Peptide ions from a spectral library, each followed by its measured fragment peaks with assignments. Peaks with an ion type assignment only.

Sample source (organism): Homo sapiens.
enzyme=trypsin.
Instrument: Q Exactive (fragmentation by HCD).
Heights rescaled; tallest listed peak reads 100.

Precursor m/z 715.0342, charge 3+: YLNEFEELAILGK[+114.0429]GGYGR
102.056	7	imm E
120.081	37	imm F
136.076	100	imm Y
143.118	49	internal-LG-CO
157.134	4	internal-LA-CO
171.113	5	internal-LG
175.120	16	y(1)
185.129	6	internal-LA
200.140	4	internal-LN-CO
215.140	8	internal-EL-CO
216.098	9	internal-NE-CO
226.083	6	internal-NE-H2O
228.135	5	internal-LN
232.141	6	y(2)
243.134	6	internal-EL
244.093	12	internal-NE
249.124	5	internal-EF-CO
249.160	66	a(2)
259.093	6	internal-EE
277.119	8	internal-EF
277.155	16	b(2)
284.197	8	internal-ILG
372.176	4	internal-EEL
376.197	5	y(6)²⁺
391.163	7	internal-NEF
391.202	4	b(3)
406.162	7	internal-EFE
413.252	4	internal-LGK[+114.0429]
452.225	5	y(4)
461.250	8	y(8)²⁺
509.248	30	y(5)
751.386	7	y(6)
808.409	49	y(7)
921.493	32	y(8)
1034.578	15	y(9)
1105.614	11	y(10)
1218.695	4	y(11)
Match confidence: high, 99%

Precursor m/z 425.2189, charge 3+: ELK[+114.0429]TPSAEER
102.056	29	a(1)
112.088	13	imm R-NH3
158.093	18	y(1)-NH3
175.119	100	y(1)
215.139	31	a(2)
225.123	19	b(2)-H2O
234.135	52	b(3)-H2O²⁺
287.135	14	y(2)-NH3
304.162	72	y(2)
344.667	31	y(6)²⁺
433.205	41	y(3)
467.263	40	b(3)-H2O
504.240	56	y(4)
568.311	14	b(4)-H2O
591.275	92	y(5)
670.318	17	y(6)-H2O
688.328	61	y(6)
Match confidence: high, 99%

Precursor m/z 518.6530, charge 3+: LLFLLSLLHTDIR
110.072	22	imm H
120.081	97	imm F
173.129	6	internal-LS-CO
175.119	15	y(1)
199.181	87	a(2)
201.124	8	internal-LS
227.176	36	b(2)
233.165	50	internal-LF-CO
251.151	5	internal-LH
261.160	35	internal-LF
288.204	100	y(2)
296.197	10	internal-LLS-H2O
314.208	9	internal-LLS
321.172	8	y(5)²⁺
354.142	7	internal-HTD
374.244	11	b(3)
377.715	4	y(6)²⁺
443.267	9	y(11)³⁺
461.277	4	internal-FLLS
477.773	7	y(8)²⁺
504.278	9	y(4)
534.315	11	y(9)²⁺
590.857	5	y(10)²⁺
641.338	25	y(5)
754.423	18	y(6)
867.508	9	y(7)
954.538	25	y(8)
1067.626	15	y(9)
Match confidence: high, 99%

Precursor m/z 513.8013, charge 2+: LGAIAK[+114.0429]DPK
101.108	4	imm K
129.103	32	y(1)-H2O
130.087	10	y(1)-NH3
143.118	10	a(2)
147.113	22	y(1)
157.134	18	internal-AI-CO
171.113	61	b(2)
185.129	5	internal-AI
226.156	17	y(2)-H2O
242.150	54	b(3)
244.166	100	y(2)
313.187	11	internal-GAIA
314.183	6	internal-AK[+114.0429]
358.173	16	internal-K[+114.0429]D
359.194	9	y(3)
429.210	31	internal-AK[+114.0429]D
542.294	11	internal-IAK[+114.0429]D
601.334	9	y(4)
672.370	38	y(5)
783.440	5	b(7)
785.454	13	y(6)
856.491	6	y(7)
913.511	17	y(8)
Match confidence: high, 99%

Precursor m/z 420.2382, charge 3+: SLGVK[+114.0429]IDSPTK
129.103	36	y(1)-H2O
130.087	7	y(1)-NH3
147.113	10	y(1)
157.098	7	internal-GV
171.113	3	internal-LG
173.129	100	a(2)
185.093	2	internal-SP
199.108	2	internal-PT
201.124	16	b(2)
230.151	2	a(3)
240.135	1	b(3)-H2O
248.161	4	y(2)
258.145	7	b(3)
327.204	2	y(3)-H2O
328.235	4	internal-K[+114.0429]I-CO
329.220	2	a(4)
342.215	4	internal-VK[+114.0429]
345.214	15	y(3)
356.230	3	internal-K[+114.0429]I
357.214	1	b(4)
399.236	10	internal-GVK[+114.0429]
414.236	5	b(7)²⁺
432.247	18	y(4)
451.752	7	y(7)²⁺
471.259	1	internal-K[+114.0429]ID
512.322	1	internal-LGVK[+114.0429]
529.265	3	y(5)-H2O
547.274	15	y(5)
642.348	2	y(6)-H2O
660.358	13	y(6)
902.497	4	y(7)
Match confidence: high, 99%